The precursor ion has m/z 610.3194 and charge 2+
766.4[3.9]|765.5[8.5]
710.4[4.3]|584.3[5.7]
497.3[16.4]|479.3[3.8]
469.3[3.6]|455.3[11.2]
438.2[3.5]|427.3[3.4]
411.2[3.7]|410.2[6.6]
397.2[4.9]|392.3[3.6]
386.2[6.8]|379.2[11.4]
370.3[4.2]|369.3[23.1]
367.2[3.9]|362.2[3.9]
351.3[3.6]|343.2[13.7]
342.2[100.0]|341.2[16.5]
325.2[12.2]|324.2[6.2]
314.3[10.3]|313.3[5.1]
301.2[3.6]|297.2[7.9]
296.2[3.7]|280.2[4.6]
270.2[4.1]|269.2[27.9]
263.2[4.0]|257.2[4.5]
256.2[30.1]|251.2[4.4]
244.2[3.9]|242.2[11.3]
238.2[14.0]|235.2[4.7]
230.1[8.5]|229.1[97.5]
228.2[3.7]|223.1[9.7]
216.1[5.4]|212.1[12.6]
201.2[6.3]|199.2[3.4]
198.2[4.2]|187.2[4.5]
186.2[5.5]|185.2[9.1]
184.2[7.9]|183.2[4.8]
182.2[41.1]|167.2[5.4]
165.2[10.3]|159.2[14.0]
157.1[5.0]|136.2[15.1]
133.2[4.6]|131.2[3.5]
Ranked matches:
- NNLIPSALQSY - 99%
PTMs: none
Calculated monoisotopic mass: 1218.6245 Da
Error: -0.2 ppm
Matched intensity: 53%
Cleavages seen: 7 of 10
Protein match: Hexamerin 70c (Hex70c, A0A8U1C2Y4)
Protein's organism: Apis mellifera
Order taken from the database: P5-A7
Explained peaks: 136.2 = immonium Y, 182.2 = y1+, 201.2 = a2+, 212.1 = b2-NH3+, 229.1 = b2+, 251.2 = y2-H2O+, 269.2 = y2+, 314.3 = a3+, 324.2 = b3-H2O+, 325.2 = b3-NH3+, 342.2 = b3+, 379.2 = y3-H2O+, 397.2 = y3+, 427.3 = a4+, 455.3 = b4+, 710.4 = b7+, 765.5 = y7+, 766.4 = y7+ isotope

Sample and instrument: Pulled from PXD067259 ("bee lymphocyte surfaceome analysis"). The sample analysed here came from Apis mellifera. Recorded for this sample: material: hemocytes; extract: cell-surface tryptic shaving peptides. The digestion used trypsin. Measured on Orbitrap Exploris 240 (HCD). Fragments were measured at unit resolution, so match them within 0.5 m/z.